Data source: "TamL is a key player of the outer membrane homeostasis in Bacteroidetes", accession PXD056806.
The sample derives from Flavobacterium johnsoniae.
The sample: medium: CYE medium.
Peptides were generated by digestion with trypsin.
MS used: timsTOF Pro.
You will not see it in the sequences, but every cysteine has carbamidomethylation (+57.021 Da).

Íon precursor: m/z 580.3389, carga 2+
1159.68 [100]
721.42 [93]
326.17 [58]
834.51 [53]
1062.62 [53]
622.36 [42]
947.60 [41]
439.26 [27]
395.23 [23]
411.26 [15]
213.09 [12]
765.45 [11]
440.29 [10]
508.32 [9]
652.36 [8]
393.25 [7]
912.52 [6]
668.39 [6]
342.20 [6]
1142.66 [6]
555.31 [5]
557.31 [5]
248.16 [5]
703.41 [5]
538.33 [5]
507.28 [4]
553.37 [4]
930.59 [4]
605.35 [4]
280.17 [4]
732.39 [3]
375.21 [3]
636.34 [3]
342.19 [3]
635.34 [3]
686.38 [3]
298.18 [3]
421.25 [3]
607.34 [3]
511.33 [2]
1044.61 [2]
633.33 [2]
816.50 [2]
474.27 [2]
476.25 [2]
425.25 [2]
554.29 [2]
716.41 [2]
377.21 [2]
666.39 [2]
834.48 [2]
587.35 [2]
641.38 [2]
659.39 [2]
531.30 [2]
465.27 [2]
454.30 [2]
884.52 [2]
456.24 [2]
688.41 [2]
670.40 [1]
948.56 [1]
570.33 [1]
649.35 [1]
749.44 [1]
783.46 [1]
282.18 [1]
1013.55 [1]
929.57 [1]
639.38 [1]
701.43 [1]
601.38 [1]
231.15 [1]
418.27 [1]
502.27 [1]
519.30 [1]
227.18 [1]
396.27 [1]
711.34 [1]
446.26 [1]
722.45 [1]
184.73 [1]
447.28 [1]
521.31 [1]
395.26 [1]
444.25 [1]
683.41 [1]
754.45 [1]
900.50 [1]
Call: PDLLVNIFTK (99%)
PTMs: none; Formula: C55H90N12O15; Calculated monoisotopic mass: 1158.6649 Da; Explained intensity: 83%; Specificity: one end was not made by the enzyme
Annotation: 1159.68 -> precursor, 721.42 -> y6, 326.17 -> b3, 834.51 -> y7, 1062.62 -> y9, 622.36 -> y5, 947.60 -> y8, 439.26 -> b4, 395.23 -> y3, 411.26 -> a4, 213.09 -> b2, 765.45 -> b7, 440.29 -> internal-LLVN, 508.32 -> y4, 652.36 -> b6, 912.52 -> b8, 342.20 -> internal-DLL, 248.16 -> y2, 703.41 -> y6-H2O, 538.33 -> b5, 375.21 -> internal-NIF, 635.34 -> b6-NH3, 298.18 -> a3, 421.25 -> b4-H2O, 1044.61 -> y9-H2O, 816.50 -> y7-H2O, 474.27 -> internal-VNIF, 476.25 -> internal-NIFT, 377.21 -> y3-H2O, 884.52 -> a8, 929.57 -> y8-H2O, 227.18 -> internal-LL